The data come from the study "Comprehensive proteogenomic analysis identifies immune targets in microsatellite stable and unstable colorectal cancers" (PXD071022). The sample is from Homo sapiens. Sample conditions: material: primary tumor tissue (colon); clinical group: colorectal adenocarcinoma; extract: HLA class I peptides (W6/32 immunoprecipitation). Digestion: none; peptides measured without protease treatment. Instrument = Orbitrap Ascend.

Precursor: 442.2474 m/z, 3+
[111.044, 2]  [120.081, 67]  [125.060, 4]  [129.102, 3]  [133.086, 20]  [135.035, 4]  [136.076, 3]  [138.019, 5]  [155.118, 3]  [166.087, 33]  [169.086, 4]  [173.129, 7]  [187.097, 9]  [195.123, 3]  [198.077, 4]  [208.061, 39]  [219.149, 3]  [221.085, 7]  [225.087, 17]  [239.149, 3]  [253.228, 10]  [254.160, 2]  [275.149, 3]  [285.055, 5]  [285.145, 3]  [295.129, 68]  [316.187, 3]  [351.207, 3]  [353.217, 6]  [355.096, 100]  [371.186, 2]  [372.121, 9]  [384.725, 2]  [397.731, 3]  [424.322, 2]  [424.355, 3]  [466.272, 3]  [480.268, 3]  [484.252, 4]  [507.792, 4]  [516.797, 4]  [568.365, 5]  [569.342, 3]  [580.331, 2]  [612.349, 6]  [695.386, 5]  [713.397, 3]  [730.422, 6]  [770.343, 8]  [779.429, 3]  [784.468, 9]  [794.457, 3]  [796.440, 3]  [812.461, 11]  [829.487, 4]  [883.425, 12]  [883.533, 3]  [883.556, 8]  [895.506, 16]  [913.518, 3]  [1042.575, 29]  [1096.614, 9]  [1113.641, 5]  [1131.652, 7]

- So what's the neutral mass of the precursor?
  The expression (m/z − 1.00728) × 3 evaluates to 1323.720 Da.

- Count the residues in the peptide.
  A total of 11 residues.

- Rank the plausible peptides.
  RPTEKTVFTVF
Confidence: 0.99

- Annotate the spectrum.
    120.081 imm(F)
  166.087 y1+
  1042.575 b9-H2O+
  812.461 b7+
  784.468 a7+
  612.349 b5+
  695.386 b6-H2O+
  484.252 b4+
  713.397 b6+
  794.457 b7-H2O+
  397.731 b7-H2O++
  480.268 b8++
  254.160 b2+
  580.331 b10++

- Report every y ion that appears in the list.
  y1.

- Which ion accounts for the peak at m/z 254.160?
  Peak at m/z 254.160, assigned b2+: the first 2 residues (RP), charge 1+.